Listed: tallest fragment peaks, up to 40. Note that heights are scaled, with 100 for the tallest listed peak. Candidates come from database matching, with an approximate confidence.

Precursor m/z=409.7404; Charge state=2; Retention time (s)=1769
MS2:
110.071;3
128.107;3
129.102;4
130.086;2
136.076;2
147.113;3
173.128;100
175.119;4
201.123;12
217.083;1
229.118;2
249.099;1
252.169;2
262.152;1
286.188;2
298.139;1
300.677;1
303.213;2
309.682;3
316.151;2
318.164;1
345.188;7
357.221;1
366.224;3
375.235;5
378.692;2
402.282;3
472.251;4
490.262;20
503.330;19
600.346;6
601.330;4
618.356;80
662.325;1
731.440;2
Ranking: {"SIDTVRK": "99%"}
Formula: C34H63N11O12 | Monoisotopic mass: 817.4658 Da | Error: +0.6 ppm | Bonds covered: 6 of 6 | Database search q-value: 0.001 | Protein match: Cobaltochelatase subunit CobN (cobN, A0A857DGR8) | Neutral mass: 817.466 Da | Order not shown by the fragments: none
Labelled peaks:
129.102	y1-H2O
130.086	y1-NH3
147.113	y1
173.128	a2
201.123	b2
217.083	internal-DT
229.118	internal-ID
252.169	y4²⁺
286.188	y2-NH3
298.139	b3-H2O
300.677	y5-H2O²⁺
303.213	y2
309.682	y5²⁺
316.151	b3
357.221	y6-H2O²⁺
366.224	y6²⁺
402.282	y3
472.251	internal-DTVR
503.330	y4
600.346	y5-H2O
601.330	y5-NH3
618.356	y5
731.440	y6

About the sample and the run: Species sampled: Dehalobacter restrictus. The protease here was trypsin. How were the spectra acquired? On Orbitrap Exploris 480, using HCD.